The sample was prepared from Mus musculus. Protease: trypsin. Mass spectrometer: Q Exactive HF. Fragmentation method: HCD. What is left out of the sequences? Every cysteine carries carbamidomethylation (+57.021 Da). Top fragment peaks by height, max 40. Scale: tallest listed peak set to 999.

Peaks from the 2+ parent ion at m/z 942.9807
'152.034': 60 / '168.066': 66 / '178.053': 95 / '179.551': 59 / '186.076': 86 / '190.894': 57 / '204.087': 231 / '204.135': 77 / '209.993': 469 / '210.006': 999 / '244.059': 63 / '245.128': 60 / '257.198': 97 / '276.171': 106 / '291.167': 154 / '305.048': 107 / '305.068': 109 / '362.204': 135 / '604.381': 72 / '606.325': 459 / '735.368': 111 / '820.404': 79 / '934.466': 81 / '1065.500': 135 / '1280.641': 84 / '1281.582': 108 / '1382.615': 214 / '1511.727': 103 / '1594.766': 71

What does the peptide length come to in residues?
The peptide is 17 residues long.

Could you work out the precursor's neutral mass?
The m/z less the proton mass (1.00728), all multiplied by 2, is 1883.947 Da.

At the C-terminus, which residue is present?
Lysine (K).

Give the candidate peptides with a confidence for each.
VFKKTSEGSWEPFASGK
Conf.: 99%
Other possibilities: none

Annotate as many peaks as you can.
{"204.135": "y2", "291.167": "y3", "362.204": "y4", "604.381": "b5", "606.325": "y6", "735.368": "y7", "934.466": "prec-17^2", "1065.500": "y10", "1281.582": "y12", "1382.615": "y13"}

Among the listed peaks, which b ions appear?
b5.